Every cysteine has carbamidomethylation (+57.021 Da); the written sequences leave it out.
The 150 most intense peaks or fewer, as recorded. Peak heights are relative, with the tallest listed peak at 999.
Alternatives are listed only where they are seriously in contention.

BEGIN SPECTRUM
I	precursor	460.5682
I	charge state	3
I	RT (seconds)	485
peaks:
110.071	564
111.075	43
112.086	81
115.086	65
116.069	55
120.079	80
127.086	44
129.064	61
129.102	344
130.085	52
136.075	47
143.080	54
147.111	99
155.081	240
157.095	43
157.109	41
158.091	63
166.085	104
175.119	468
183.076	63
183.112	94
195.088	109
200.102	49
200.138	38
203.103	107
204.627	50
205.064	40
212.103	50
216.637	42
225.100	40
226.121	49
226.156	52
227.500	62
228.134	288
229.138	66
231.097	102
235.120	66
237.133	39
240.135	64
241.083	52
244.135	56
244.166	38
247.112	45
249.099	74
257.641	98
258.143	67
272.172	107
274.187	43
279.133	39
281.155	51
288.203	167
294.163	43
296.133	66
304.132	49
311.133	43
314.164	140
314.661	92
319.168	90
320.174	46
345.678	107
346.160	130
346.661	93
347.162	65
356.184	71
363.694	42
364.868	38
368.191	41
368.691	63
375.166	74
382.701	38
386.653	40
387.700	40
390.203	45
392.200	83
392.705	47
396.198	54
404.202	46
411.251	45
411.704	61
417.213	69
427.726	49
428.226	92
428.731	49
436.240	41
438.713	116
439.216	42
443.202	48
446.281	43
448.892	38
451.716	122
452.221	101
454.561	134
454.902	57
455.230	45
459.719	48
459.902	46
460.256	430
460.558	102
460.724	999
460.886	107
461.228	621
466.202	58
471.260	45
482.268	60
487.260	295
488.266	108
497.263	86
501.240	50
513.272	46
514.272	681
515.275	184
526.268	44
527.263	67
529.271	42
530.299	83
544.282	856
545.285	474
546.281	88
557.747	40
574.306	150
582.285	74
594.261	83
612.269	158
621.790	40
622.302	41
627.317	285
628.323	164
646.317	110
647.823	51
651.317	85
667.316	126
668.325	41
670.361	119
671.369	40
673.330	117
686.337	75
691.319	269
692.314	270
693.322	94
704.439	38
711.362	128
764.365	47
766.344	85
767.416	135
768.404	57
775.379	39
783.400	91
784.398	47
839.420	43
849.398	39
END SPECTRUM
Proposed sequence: QAQNVQHYHVR
Confidence in the match: 99%
Modifications: none
Elemental formula: C59H90N22O17
Monoisotopic mass: 1378.6854 Da
Precursor mass error: -1.9 ppm
Backbone bonds with an ion: 7 of 10
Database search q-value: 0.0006
Organism: Bos taurus
Precursor neutral mass: 1378.683 Da
Marked peaks:
imm. H: 110.071
imm. H isotope: 111.075
imm. R-NH3: 112.086
imm. Y: 136.075
y1-H2O+: 157.109
y1-NH3+: 158.091
y1+: 175.119
b2-NH3+: 183.076
b2+: 200.102
y2+: 274.187
b3-NH3+: 311.133
y5++: 356.184
y3+: 411.251
y6-NH3++: 411.704
p-H2O+++: 454.561
y4+: 574.306
y9-NH3++: 582.285
b6-H2O+: 651.317
y5+: 711.362
y6+: 839.420

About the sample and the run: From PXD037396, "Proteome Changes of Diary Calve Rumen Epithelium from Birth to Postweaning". Organism of origin: Bos taurus. Recorded for this sample: strain: Holstein; material: rumen epithelium. Enzyme used for proteolysis: trypsin. Instrument: Q Exactive HF, HCD.